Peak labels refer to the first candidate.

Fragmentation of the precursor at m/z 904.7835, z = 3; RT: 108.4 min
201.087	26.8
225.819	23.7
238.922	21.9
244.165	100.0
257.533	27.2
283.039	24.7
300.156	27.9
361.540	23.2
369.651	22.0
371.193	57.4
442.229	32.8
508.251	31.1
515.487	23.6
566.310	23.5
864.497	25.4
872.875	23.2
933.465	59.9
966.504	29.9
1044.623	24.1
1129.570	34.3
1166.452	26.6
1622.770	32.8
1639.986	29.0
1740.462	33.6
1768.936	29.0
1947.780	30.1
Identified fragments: 244.165: y2 | 1129.570: y10 | 933.465: y17^2 | 201.087: b2 | 300.156: b3 | 371.193: b4 | 442.229: b5 | 508.251: internal-PPQNA
Top candidate: AEVAAIYEPPQNATQNSLELVDDPK
ID confidence: 90%
Other possibilities: none close
Modified residues: none | Formula: C118H186N30O43 | Precursor error: -0.1 ppm | Bonds covered: 7 of 24 | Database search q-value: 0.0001 | From protein: Nuclear protein localization protein 4 homolog (NPLOC4, A0A671XHQ0) | Measured neutral mass: 2711.329 Da | Stretches of unproven order: A1-E2, I6-E8, P9-Q15, N16-D23, P24-K25

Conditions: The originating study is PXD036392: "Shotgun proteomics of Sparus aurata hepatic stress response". The sample derives from Sparus aurata. The sample: material: liver; trial: overcrowding; time: 54 days. Protease for the digest: trypsin. Instrument of acquisition: Q Exactive.